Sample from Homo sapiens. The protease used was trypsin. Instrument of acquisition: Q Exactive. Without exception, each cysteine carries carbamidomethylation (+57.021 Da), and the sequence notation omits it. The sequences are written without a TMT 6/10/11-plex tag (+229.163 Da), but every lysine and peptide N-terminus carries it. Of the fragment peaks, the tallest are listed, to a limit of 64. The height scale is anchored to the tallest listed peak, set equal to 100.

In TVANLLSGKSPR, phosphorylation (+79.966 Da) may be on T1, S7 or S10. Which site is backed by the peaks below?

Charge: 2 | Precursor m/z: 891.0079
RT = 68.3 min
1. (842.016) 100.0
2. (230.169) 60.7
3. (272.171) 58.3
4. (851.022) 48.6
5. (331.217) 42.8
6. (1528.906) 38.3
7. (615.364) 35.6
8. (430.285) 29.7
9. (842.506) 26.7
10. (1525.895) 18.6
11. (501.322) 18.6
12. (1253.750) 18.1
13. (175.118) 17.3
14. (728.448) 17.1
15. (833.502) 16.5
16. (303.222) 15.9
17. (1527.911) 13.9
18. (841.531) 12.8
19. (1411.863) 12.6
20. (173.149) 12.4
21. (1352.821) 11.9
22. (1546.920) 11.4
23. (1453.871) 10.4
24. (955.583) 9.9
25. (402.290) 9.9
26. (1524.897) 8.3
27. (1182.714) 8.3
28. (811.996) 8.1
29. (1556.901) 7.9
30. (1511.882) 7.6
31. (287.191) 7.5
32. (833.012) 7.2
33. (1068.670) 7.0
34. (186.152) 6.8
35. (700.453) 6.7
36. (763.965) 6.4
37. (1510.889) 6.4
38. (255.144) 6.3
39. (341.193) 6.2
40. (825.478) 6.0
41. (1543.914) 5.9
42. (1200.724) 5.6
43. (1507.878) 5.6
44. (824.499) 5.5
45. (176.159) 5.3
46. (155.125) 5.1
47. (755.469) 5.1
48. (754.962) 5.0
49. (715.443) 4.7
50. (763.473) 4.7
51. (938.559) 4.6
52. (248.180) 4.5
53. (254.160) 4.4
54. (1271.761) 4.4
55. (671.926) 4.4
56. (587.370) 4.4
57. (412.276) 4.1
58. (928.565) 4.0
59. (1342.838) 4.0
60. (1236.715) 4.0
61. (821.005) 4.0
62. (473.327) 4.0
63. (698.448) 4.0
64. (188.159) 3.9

Placement on S10 fits b9²⁺ at 671.926, b7 at 928.565 and b9 at 1342.838; placement on S7 does not. A modification at S10 accounts for b1 at 331.217, b2 at 430.285 and b4 at 615.364, whereas one at T1 does not. Site: S10. Peptide: TVANLLSGKS(+79.97)PR.

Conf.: 0.99
Explained peaks: 175.118 y1, 272.171 y2, 331.217 b1, 430.285 b2, 501.322 b3, 615.364 b4, 728.448 b5, 841.531 b6, 928.565 b7, 1342.838 b9, 671.926 b9²⁺, 254.160 y2-H2O, 255.144 y2-NH3, 341.193 y3-H3PO4, 698.448 y4-H3PO4, 755.469 y5-H3PO4, 842.506 y6-H3PO4, 955.583 y7-H3PO4, 1068.670 y8-H3PO4, 1182.714 y9-H3PO4, 1253.750 y10-H3PO4, 1352.821 y11-H3PO4, 412.276 b2-H2O, 824.499 b6-NH3, 1411.863 b10-H3PO4, 754.962 b11-H3PO4²⁺, 303.222 a1, 402.290 a2, 473.327 a3, 587.370 a4, 700.453 a5, 842.016 p-H3PO4²⁺, 230.169 tag ion